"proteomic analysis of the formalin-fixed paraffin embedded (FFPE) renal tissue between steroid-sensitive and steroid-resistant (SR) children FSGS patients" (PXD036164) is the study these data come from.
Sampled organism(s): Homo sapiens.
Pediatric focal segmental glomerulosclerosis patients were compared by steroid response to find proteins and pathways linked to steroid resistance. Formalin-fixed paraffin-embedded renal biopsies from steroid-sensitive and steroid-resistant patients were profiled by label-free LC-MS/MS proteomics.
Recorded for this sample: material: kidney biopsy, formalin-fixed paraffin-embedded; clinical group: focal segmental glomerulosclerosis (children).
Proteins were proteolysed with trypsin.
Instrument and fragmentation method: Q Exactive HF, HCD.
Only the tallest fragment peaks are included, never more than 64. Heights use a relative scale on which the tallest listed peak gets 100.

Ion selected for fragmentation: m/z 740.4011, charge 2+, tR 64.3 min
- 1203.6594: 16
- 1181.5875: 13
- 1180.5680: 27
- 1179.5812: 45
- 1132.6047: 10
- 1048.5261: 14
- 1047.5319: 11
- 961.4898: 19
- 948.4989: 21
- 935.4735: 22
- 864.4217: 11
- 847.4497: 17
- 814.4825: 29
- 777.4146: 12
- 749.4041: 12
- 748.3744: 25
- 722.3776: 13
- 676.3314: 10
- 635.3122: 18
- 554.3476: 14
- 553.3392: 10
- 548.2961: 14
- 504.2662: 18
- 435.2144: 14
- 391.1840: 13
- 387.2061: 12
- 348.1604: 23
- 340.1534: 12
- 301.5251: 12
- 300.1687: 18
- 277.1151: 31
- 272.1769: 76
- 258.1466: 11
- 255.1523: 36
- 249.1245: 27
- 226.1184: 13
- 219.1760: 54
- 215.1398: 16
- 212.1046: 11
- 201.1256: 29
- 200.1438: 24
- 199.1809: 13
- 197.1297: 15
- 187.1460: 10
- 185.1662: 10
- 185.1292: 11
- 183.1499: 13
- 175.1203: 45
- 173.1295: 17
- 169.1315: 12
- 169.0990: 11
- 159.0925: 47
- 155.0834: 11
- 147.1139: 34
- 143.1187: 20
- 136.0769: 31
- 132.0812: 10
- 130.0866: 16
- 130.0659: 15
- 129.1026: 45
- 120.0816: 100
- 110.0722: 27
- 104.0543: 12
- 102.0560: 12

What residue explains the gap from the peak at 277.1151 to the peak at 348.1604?
The difference is 71.0453, which corresponds to alanine (A), residue mass 71.0371.

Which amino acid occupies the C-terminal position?
Lysine (K).

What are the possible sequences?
{"FEAALTWILSSNK": "99%"}

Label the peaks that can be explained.
F immonium = 120.0816, y1-NH3 = 130.0866, y1 = 147.1139, W immonium = 159.0925, a2 = 249.1245, b2 = 277.1151, b3 = 348.1604, y4 = 435.2144, y5 = 548.2961, y7 = 847.4497, y8 = 948.4989, b10 = 1132.6047, y11 = 1203.6594

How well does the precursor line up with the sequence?
Taking 740.3957 as the calculated m/z, the error equals +7.2 ppm.